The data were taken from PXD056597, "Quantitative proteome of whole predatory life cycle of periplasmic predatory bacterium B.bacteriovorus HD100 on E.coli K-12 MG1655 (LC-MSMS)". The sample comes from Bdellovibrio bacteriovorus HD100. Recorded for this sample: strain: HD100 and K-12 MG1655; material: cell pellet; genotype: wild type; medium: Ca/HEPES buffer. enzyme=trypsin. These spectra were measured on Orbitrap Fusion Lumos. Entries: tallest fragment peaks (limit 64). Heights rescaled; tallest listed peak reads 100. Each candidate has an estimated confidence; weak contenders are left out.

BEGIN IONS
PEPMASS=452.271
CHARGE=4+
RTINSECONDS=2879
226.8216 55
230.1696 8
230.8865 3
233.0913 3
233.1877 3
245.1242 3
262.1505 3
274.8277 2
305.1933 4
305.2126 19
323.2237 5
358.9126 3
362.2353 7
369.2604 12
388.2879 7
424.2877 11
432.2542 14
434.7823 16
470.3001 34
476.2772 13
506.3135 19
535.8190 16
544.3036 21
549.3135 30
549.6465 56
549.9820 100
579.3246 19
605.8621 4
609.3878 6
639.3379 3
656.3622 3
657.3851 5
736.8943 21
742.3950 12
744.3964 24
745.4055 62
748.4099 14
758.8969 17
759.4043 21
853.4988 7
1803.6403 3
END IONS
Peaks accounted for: 579.3246 -> y5+; 506.3135 -> y6++; 305.2126 -> intact tag; 432.2542 -> y4+; 476.2772 -> b2+; 362.2353 -> b1+; 657.3851 -> y8-NH3++; 605.8621 -> b5-NH3++; 639.3379 -> b3+; 245.1242 -> y2-NH3+; 262.1505 -> y2+
Peptide call: [TMTpro]-GNYRK[TMTpro]FGLSR
Match confidence: 90%
Modifications: a TMTpro tag on the N-terminus and a TMTpro tag on K5
Theoretical neutral mass: 1805.0557 Da
Matched intensity: 16%
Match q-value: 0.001
Precursor neutral mass: 1805.055 Da
Residues whose order the peaks leave open: G7-L8, S9-R10